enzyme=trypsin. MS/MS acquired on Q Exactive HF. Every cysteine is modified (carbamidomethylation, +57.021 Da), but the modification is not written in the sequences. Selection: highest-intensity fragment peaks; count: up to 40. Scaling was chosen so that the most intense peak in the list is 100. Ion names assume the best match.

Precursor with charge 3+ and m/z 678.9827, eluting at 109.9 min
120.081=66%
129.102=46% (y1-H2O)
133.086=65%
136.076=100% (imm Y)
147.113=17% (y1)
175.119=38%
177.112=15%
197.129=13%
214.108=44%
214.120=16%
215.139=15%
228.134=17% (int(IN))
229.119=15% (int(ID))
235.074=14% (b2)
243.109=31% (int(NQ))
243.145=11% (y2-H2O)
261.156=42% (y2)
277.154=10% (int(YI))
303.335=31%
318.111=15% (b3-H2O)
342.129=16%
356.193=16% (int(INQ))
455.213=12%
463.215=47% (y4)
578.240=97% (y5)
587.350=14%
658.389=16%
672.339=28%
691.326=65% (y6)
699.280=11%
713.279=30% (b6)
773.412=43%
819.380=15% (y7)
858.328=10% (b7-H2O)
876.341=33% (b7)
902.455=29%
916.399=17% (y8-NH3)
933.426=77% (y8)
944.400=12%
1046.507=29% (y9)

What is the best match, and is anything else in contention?
M[+15.9949]STYVDYIINQIDSDNK
Certainty: very strong
Also possible: none

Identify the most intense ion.
Peak at m/z 136.076, assigned imm Y: the immonium ion of tyrosine.